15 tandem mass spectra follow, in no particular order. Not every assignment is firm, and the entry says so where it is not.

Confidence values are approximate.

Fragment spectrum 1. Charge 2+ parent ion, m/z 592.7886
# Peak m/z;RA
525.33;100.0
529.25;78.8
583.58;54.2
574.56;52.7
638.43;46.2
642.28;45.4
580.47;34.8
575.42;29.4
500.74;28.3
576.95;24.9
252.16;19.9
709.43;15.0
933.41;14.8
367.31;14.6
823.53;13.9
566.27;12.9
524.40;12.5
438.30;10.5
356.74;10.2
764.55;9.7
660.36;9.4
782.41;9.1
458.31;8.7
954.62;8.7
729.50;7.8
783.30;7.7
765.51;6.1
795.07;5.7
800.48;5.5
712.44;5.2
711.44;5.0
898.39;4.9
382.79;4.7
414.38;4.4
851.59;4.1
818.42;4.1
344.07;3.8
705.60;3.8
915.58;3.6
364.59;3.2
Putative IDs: {"ETMNAISADPK(+8)": 0.99}
Modifications: a heavy SILAC label on K11
Neutral mass: 1183.563 Da
Stretches of unproven order: E1-T2, P10-K11
Peaks accounted for: 252.16: y2, 367.31: y3, 438.30: y4, 525.33: y5, 638.43: y6, 709.43: y7, 823.53: y8, 954.62: y9, 660.36: b6, 818.42: b8, 933.41: b9, 344.07: b3-18, 458.31: b4-18, 529.25: b5-18, 642.28: b6-18, 729.50: b7-18, 800.48: b8-18, 915.58: b9-18, 583.58: parent-18^2

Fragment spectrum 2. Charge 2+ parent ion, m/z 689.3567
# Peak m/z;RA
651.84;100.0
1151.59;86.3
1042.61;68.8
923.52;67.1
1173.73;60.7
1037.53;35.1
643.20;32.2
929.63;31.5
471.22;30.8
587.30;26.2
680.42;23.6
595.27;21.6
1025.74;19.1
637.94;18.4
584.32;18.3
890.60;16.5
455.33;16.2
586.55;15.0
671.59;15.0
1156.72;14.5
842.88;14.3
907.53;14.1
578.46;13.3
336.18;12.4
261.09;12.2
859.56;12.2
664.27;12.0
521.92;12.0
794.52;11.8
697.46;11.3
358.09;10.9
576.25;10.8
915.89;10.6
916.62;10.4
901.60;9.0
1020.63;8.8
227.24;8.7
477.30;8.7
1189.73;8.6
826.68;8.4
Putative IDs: unidentified
Neutral mass: 1376.699 Da

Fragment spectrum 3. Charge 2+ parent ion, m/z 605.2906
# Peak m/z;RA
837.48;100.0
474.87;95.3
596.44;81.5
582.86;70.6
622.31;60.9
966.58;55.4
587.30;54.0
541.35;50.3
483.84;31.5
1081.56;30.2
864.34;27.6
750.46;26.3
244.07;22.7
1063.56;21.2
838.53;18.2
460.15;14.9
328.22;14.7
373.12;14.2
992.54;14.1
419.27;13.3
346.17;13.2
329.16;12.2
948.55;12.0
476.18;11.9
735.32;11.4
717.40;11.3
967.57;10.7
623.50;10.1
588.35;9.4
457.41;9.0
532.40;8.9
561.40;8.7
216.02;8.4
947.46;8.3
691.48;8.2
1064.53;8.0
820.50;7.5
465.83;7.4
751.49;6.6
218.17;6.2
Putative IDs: {"(cam)-ADESKFEQAK": 0.90}
Modifications: carbamidomethylation on the N-terminus
Neutral mass: 1208.567 Da
Stretches of unproven order: none
Peaks accounted for: 218.17: y2, 346.17: y3, 622.31: y5, 750.46: y6, 837.48: y7, 419.27: y7^2, 966.58: y8, 483.84: y8^2, 1081.56: y9, 541.35: y9^2, 244.07: b2, 373.12: b3, 460.15: b4, 735.32: b6, 864.34: b7, 992.54: b8, 1063.56: b9, 328.22: y3-18, 820.50: y7-17, 948.55: y8-18, 474.87: y8-18^2, 717.40: b6-18, 216.02: a2, 532.40: b9^2 or y9-18^2, 596.44: parent-18^2, 623.50: y5+i, 751.49: y6+i, 838.53: y7+i, 967.57: y8+i

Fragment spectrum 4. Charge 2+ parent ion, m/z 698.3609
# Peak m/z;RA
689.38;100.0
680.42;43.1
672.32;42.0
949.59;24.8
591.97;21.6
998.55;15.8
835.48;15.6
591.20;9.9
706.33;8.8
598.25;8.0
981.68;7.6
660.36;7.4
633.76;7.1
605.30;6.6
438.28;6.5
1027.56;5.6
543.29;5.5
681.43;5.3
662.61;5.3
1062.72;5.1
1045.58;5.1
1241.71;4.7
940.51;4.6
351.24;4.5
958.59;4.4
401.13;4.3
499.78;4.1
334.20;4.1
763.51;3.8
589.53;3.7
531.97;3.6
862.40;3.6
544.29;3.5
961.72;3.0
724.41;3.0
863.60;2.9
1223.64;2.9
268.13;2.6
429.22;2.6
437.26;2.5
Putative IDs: {"EGFINYPHSPVK(+8)": 0.99}
Modifications: a heavy SILAC label on K12
Neutral mass: 1394.707 Da
Stretches of unproven order: E1-F3, P7-H8, P10-V11
Peaks accounted for: 351.24: y3, 438.28: y4, 672.32: y6, 835.48: y7, 949.59: y8, 1062.72: y9, 531.97: y9^2, 334.20: b3, 724.41: b6, 958.59: b8, 1045.58: b9, 1241.71: b11, 429.22: b4-18, 543.29: b5-18, 706.33: b6-18, 940.51: b8-18, 1027.56: b9-18, 1223.64: b11-18, 689.38: parent-18^2

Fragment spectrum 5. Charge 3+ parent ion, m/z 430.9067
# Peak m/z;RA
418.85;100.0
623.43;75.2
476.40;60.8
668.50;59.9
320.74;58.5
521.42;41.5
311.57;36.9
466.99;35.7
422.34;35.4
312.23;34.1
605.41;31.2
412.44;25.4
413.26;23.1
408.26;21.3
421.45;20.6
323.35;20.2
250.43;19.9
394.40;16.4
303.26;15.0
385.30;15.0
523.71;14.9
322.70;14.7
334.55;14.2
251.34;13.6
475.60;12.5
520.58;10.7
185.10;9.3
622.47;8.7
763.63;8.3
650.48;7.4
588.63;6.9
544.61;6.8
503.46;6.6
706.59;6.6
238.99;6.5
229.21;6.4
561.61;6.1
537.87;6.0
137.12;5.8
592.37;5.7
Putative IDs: {"K(+8)VIDGFFSSFK(+8)": 0.50}
Neutral mass: 1289.698 Da
Peaks accounted for: 476.40: y4, 238.99: y4^2, 623.43: y5, 312.23: y5^2, 521.42: b5, 668.50: b6, 408.26: b7^2, 137.12: y1-18, 303.26: y5-18^2, 503.46: b5-18, 650.48: b6-18

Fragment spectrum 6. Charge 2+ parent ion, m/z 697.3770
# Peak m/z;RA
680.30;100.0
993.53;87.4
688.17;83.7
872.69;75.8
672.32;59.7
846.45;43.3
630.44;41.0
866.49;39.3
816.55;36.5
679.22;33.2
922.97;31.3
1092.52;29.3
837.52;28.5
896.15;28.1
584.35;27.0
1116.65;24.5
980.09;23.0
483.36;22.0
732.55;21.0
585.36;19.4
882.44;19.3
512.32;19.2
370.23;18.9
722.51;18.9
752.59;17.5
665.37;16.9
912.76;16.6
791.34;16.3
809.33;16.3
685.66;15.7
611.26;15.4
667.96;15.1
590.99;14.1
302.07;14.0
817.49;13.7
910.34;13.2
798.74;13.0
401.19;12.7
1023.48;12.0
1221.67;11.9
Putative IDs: {"IADTGVDPLPLM(ox)K(+8)": 0.60}
Neutral mass: 1392.739 Da
Peaks accounted for: 302.07: y2, 512.32: y4, 722.51: y6, 837.52: y7, 993.53: y9, 401.19: b4, 672.32: b7, 882.44: b9, 1092.52: b11, 1221.67: b12-18, 688.17: parent-18^2

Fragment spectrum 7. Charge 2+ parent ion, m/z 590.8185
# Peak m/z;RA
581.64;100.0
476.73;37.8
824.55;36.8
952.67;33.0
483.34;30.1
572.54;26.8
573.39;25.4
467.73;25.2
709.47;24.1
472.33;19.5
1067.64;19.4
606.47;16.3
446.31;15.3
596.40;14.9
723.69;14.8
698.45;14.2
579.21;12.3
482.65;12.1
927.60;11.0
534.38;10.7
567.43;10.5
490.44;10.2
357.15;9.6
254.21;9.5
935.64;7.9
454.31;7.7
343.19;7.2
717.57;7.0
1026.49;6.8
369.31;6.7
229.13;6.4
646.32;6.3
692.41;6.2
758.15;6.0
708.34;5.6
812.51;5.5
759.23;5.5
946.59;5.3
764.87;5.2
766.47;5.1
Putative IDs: {"IDQDIINDVK(+8)": 0.99}
Modifications: a heavy SILAC label on K10
Neutral mass: 1179.622 Da
Stretches of unproven order: none
Peaks accounted for: 254.21: y2, 369.31: y3, 483.34: y4, 596.40: y5, 709.47: y6, 824.55: y7, 952.67: y8, 476.73: y8^2, 1067.64: y9, 534.38: y9^2, 229.13: b2, 357.15: b3, 472.33: b4, 698.45: b6, 812.51: b7, 927.60: b8, 1026.49: b9, 692.41: y6-17, 935.64: y8-17, 454.31: b4-18, 567.43: b5-18, 581.64: parent-18^2

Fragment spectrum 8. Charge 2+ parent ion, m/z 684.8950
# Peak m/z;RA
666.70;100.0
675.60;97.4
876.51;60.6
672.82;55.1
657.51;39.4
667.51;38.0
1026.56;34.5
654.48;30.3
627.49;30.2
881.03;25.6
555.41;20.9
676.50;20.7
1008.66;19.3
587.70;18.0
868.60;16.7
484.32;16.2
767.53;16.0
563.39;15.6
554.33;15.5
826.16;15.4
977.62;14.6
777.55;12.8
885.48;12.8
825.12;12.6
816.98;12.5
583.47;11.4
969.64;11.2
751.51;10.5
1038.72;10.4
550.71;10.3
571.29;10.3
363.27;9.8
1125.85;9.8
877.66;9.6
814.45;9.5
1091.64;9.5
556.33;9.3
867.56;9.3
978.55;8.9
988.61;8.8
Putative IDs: {"GSVVGTTLVAETVK(+8)": 0.99}
Modifications: a heavy SILAC label on K14
Neutral mass: 1367.775 Da
Stretches of unproven order: G1-V3, E11-K14
Peaks accounted for: 484.32: y4, 555.41: y5, 654.48: y6, 767.53: y7, 868.60: y8, 969.64: y9, 1026.56: y10, 1125.85: y11, 563.39: y11^2, 814.45: b9, 885.48: b10, 1008.66: y10-18, 867.56: b10-18, 675.60: parent-18^2, 556.33: y5+i

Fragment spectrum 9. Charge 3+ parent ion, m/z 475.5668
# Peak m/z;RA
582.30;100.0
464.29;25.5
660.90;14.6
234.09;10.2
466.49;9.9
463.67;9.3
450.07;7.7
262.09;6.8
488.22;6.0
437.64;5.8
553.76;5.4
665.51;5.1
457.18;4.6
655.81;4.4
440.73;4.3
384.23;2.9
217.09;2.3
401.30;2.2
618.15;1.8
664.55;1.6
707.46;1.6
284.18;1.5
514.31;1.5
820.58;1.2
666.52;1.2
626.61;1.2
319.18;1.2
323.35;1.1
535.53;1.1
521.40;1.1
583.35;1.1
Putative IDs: {"NFGMAHPEGYR(+10)K(+8)": 0.99}
Modifications: a heavy SILAC label on R11 and a heavy SILAC label on K12
Neutral mass: 1423.679 Da
Stretches of unproven order: A5-H6, P7-K12
Peaks accounted for: 384.23: y6^2, 488.22: y8^2, 553.76: y9^2, 582.30: y10^2, 655.81: y11^2, 437.64: y11^3, 262.09: b2, 450.07: b4, 466.49: y3-18, 234.09: a2

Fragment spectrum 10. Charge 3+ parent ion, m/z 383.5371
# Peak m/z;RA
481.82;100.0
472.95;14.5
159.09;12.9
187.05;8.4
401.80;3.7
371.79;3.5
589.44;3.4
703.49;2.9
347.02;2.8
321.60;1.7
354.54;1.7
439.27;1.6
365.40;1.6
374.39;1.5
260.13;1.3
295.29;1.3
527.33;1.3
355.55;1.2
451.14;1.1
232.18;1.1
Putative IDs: {"SVC(cam)VNPTHVK(+8)": 0.90}
Modifications: carbamidomethylation on C3 and a heavy SILAC label on K10
Neutral mass: 1147.589 Da
Stretches of unproven order: S1-V2, P6-K10
Peaks accounted for: 589.44: y5, 703.49: y6, 401.80: y7^2, 481.82: y8^2, 187.05: b2, 347.02: b3, 472.95: y8-18^2, 159.09: a2

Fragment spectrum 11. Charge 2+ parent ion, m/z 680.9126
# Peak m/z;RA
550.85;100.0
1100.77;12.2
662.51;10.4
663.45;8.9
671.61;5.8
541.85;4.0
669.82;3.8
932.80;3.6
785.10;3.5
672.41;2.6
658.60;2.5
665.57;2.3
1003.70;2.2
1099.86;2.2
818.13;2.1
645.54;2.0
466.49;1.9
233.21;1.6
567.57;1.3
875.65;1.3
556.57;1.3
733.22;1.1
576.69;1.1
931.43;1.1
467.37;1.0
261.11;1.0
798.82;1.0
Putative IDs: {"FIPAGSVVLEGK(+8)K(+8)": 0.90}
Modifications: a heavy SILAC label on K12 and a heavy SILAC label on K13
Neutral mass: 1359.811 Da
Stretches of unproven order: F1-I2, G5-K13
Peaks accounted for: 932.80: y9, 1003.70: y10, 1100.77: y11, 550.85: y11^2, 671.61: y6-18, 541.85: y11-18^2, 233.21: a2

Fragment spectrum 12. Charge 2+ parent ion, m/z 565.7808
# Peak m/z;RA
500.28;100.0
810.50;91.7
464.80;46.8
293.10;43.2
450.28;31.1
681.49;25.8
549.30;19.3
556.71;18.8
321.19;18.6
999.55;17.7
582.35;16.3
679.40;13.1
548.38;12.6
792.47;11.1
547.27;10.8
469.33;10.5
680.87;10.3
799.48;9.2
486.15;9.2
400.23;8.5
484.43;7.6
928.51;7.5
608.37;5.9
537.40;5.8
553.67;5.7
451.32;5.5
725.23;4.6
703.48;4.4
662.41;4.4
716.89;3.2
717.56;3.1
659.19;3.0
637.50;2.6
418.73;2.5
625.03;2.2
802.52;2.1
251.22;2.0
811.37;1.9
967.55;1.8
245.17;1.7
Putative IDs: no confident match
Neutral mass: 1129.547 Da

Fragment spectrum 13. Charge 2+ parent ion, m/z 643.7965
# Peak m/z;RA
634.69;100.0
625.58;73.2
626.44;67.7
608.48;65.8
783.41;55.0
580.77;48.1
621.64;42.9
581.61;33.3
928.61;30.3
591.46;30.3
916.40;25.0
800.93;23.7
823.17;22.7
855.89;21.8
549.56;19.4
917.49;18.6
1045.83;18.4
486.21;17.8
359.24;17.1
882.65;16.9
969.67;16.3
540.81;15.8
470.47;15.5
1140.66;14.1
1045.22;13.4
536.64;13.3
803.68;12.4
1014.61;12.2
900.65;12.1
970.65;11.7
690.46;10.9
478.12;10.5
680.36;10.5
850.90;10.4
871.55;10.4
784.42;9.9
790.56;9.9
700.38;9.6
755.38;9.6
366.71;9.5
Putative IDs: {"TSESVTEGHPDK": 0.99}
Modifications: none
Neutral mass: 1285.578 Da
Stretches of unproven order: T1-E3, T6-H9, P10-D11
Peaks accounted for: 359.24: y3, 783.41: y7, 882.65: y8, 969.67: y9, 928.61: b9, 1140.66: b11, 634.69: parent-18^2, 784.42: y7+i, 970.65: y9+i

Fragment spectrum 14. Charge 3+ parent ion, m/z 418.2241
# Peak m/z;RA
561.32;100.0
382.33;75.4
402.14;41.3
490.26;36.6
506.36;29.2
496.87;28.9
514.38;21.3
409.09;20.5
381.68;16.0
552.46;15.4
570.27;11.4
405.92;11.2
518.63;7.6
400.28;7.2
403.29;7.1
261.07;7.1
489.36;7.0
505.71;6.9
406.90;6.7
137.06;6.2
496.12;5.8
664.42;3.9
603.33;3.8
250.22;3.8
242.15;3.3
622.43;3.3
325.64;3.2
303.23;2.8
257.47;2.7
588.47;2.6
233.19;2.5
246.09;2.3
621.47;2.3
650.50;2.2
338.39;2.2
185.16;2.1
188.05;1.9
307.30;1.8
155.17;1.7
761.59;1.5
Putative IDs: {"MENDIK(+8)PVYK(+8)": 0.99}
Modifications: a heavy SILAC label on K6 and a heavy SILAC label on K10
Neutral mass: 1251.650 Da
Stretches of unproven order: N3-D4, P7-Y9
Peaks accounted for: 155.17: y1, 514.38: y4, 650.50: y5, 382.33: y6^2, 496.87: y8^2, 561.32: y9^2, 261.07: b2, 490.26: b4, 603.33: b5, 400.28: y3-17, 552.46: y9-18^2, 233.19: a2

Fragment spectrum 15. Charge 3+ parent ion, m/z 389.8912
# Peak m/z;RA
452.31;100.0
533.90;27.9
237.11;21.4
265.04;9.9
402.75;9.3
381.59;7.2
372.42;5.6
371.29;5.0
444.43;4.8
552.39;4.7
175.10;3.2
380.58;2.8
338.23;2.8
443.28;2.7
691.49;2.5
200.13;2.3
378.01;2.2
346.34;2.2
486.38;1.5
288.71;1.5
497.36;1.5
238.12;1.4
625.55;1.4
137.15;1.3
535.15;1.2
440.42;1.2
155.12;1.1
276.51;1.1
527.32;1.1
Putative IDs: {"TYVLDK(+8)EGVK(+8)": 0.99}
Modifications: a heavy SILAC label on K6 and a heavy SILAC label on K10
Neutral mass: 1166.652 Da
Stretches of unproven order: D5-K10
Peaks accounted for: 691.49: y6, 402.75: y7^2, 452.31: y8^2, 533.90: y9^2, 265.04: b2, 443.28: y8-18^2, 237.11: a2 or y2-17

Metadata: The biological material was derived from Staphylococcus aureus subsp. aureus str. Newman. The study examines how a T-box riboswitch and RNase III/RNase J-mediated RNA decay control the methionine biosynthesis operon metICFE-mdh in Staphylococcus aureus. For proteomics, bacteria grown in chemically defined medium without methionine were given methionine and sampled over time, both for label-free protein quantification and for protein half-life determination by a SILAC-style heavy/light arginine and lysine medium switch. The proteins were cleaved with trypsin. Fragment m/z values are accurate only to about 0.5.